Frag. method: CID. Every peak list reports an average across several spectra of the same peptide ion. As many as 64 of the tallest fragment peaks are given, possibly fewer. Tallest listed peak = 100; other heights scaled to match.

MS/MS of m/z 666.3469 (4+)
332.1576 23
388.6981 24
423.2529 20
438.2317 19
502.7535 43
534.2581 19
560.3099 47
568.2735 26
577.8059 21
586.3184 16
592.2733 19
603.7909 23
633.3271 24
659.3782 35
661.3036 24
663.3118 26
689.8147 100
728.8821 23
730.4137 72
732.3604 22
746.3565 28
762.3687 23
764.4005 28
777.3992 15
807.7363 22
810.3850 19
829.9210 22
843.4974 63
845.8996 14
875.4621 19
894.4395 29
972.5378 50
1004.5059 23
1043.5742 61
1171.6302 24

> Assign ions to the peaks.
  423.2529 y3 +YLK
  560.3099 y4 +H
  659.3782 y5 +V
  730.4137 y6 +A
  843.4974 y7 +L
  972.5378 y8 +E
  1043.5742 y9 +A
  1171.6302 y10 +Q
  586.3184 y10++
  728.8821 y13++ +DGL
  764.4005 y14++ +A
  829.9210 y15++ +M
  894.4395 y16++ +E
  592.2733 b5
  663.3118 b6 +A
  332.1576 b6++
  388.6981 b7++ +L
  875.4621 b8 +V
  438.2317 b8++
  1004.5059 b9 +E
  502.7535 b9++
  568.2735 b10++ +M
  603.7909 b11++ +A
  661.3036 b12++ +D
  689.8147 b13++ +G
  746.3565 b14++ +L
  810.3850 b15++ +Q
  845.8996 b16++ +A
  577.8059 y10-NH3++
  534.2581 int. PDHAL
  633.3271 int. PDHALV

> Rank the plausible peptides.
NKPDHALVEMADGLQAELAVHYLK
Est. probability: 99%

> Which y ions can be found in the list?
y3, y4, y5, y6, y7, y8, y9, y10, y13, y14, y15 and y16.